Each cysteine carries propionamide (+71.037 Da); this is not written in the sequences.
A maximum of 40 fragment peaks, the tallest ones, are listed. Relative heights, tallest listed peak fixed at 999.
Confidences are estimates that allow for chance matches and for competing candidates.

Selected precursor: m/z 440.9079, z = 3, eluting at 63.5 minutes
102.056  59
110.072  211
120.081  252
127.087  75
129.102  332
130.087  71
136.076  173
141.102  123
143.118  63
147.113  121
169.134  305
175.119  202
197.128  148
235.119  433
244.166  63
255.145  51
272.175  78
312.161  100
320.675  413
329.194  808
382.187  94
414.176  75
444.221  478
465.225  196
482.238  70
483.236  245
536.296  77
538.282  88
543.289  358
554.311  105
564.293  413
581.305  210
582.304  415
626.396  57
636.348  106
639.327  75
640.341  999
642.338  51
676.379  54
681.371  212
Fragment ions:
mz,ion
175.119,y1
272.175,y2
329.194,y3
444.221,y4
543.289,y5
640.341,y6
320.675,y6^2+
235.119,b2
382.187,b3
483.236,b4
582.304,b5
681.371,b6
255.145,y2-NH3
465.225,b4-H2O
564.293,b5-H2O
554.311,a5
169.134,int VP-CO
197.128,int VP
110.072,imm. H
120.081,imm. F
Ranked matches:
#1 PHFTVVPVDGPR, 0.99
Molecular formula: C61H93N17O16
Explained intensity: 76%
Cleavages seen: 10 of 11
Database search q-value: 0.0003
Neutral mass: 1319.702 Da
Order taken from the database: P1-H2

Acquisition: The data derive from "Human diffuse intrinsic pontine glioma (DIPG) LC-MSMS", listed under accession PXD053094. Species of origin: Homo sapiens. Conditions of this sample: material: anti-Flag immunoprecipitate from whole-cell lysate; extract: Flag affinity pull-down, SDS-PAGE gel bands. Proteins were proteolysed with trypsin. Instrument: Q Exactive HF, HCD.